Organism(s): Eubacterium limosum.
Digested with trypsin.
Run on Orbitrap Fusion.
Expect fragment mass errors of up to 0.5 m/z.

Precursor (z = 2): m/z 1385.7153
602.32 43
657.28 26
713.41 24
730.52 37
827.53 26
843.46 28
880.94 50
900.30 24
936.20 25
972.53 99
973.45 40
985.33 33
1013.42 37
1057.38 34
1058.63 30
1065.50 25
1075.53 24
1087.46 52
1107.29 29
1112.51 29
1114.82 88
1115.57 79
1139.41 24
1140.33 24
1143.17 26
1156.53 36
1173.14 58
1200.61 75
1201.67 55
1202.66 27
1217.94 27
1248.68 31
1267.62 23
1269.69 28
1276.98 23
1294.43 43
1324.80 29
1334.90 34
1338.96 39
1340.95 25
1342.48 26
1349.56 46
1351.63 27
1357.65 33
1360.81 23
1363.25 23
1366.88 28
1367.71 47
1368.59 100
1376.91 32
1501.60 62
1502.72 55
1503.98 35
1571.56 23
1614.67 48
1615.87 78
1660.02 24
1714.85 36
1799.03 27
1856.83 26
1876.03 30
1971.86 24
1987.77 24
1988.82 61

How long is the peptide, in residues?
The peptide has 24 residues.

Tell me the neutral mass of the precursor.
Subtract 1.00728 from the m/z and multiply the result by 2: 2769.416 Da.

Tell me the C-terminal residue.
K (lysine).

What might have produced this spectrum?
AILEDIQNC[Carbamidomethyl]VLDGELDEIKDLVQK
Certainty: 0.99
Competing matches: none in contention

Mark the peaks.
y5 = 602.32; y6-NH3 = 713.41; y6 = 730.52; y7 = 843.46; y8 = 972.53; y8 M+1 = 973.45; b9 = 1057.38; y9 = 1087.46; b10-NH3 = 1139.41; b10 = 1156.53; y10 = 1200.61; y10 M+1 = 1201.67; b22^2 = 1248.68; b11 = 1269.69; precursor-H2O^2 = 1376.91; y13 = 1501.60; y13 M+1 = 1502.72; y14 = 1614.67; b16 = 1799.03; y16-NH3 = 1856.83; y17 = 1987.77

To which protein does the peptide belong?
Methyltransferase (B2M23_16855, A0AAC9QX04), residues 2 to 25 (shared; other genes: 2).

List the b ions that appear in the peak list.
b9, b10, b11, b16 and b22.

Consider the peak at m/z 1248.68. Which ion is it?
At m/z 1248.68: b22^2, corresponding to the first 22 residues (AILEDIQNCVLDGELDEIKDLV), charge 2+.

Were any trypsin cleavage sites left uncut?
Missed sites: 1, after K19.